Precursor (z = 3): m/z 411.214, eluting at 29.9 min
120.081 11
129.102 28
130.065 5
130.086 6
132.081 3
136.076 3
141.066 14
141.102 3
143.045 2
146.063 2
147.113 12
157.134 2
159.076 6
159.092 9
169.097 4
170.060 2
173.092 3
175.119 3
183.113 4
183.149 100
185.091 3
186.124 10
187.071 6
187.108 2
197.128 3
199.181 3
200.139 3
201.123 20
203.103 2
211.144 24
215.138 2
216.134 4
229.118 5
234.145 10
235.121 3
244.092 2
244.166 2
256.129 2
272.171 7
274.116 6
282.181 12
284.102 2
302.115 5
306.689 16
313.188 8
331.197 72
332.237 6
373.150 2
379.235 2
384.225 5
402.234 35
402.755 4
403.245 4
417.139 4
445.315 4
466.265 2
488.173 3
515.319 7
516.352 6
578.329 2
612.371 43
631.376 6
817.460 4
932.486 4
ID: ADIDWDALGKK
Chance of being right: 0.90
Modifications: none; Measured neutral mass: 1230.620 Da; Termini: one end was not made by the enzyme; Order not shown by the fragments: A1-D2, L8-K10
Annotated peaks:
120.081 11 unknown
129.102 28 y1-H2O
130.065 5 unknown
130.086 6 y1-NH3
132.081 3 unknown
136.076 3 unknown
141.066 14 unknown
141.102 3 unknown
143.045 2 unknown
146.063 2 unknown
147.113 12 y1
157.134 2 unknown
159.076 6 a2
159.092 9 W immonium
169.097 4 unknown
170.060 2 unknown
173.092 3 unknown
175.119 3 unknown
183.113 4 unknown
183.149 100 unknown
185.091 3 unknown
186.124 10 unknown
187.071 6 b2
187.108 2 unknown
197.128 3 unknown
199.181 3 unknown
200.139 3 unknown
201.123 20 unknown
203.103 2 unknown
211.144 24 unknown
215.138 2 unknown
216.134 4 unknown
229.118 5 unknown
234.145 10 unknown
235.121 3 unknown
244.092 2 unknown
244.166 2 unknown
256.129 2 unknown
272.171 7 unknown
274.116 6 unknown
282.181 12 unknown
284.102 2 unknown
302.115 5 unknown
306.689 16 unknown
313.188 8 unknown
331.197 72 unknown
332.237 6 unknown
373.150 2 unknown
379.235 2 unknown
384.225 5 unknown
402.234 35 unknown
402.755 4 unknown
403.245 4 unknown
417.139 4 unknown
445.315 4 y4
466.265 2 unknown
488.173 3 unknown
515.319 7 unknown
516.352 6 y5
578.329 2 unknown
612.371 43 unknown
631.376 6 y6
817.460 4 y7
932.486 4 y8

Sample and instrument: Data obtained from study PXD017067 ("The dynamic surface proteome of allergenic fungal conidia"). The digestion used trypsin. Measured on Q Exactive.